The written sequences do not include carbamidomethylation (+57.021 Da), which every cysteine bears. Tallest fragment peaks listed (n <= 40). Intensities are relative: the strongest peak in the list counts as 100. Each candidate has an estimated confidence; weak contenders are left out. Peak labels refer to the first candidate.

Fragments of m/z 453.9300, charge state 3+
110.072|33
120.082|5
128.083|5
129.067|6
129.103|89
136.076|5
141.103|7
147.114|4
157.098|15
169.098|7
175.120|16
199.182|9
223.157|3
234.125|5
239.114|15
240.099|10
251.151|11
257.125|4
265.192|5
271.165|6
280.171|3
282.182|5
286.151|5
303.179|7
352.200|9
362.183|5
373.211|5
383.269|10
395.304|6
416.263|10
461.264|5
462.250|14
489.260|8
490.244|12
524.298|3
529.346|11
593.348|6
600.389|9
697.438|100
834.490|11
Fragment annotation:
| m/z | ion |
|---|---|
| 110.072 | immonium H |
| 129.103 | a2+ |
| 141.103 | int(PA-CO) |
| 157.098 | b2+ |
| 169.098 | int(PA) |
| 175.120 | y1+ |
| 223.157 | int(LH-CO) |
| 251.151 | int(LH) |
| 257.125 | int(QQ) |
| 282.182 | int(PAL) |
| 286.151 | y2-NH3+ |
| 303.179 | y2+ |
| 416.263 | y3+ |
| 529.346 | y4+ |
| 593.348 | b11++ |
| 600.389 | y5+ |
| 697.438 | y6+ |
| 834.490 | y7+ |
Shortlist: {"GVQQLHPALIQR": 0.90}
PTMs: none
Formula: C60H102N20O16
Calculated monoisotopic mass: 1358.7783 Da
Precursor mass error: -7.4 ppm
Intensity explained: 69%
Protein: RNA-binding protein 24 (RBM24, Q9BX46)
Residues: 102-113
Taxon: Homo sapiens
Precursor neutral mass: 1358.768 Da
Order taken from the database: G1-V2, Q3-L5

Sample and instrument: Sample source (organism): Homo sapiens. The peptide ions were fragmented by HCD.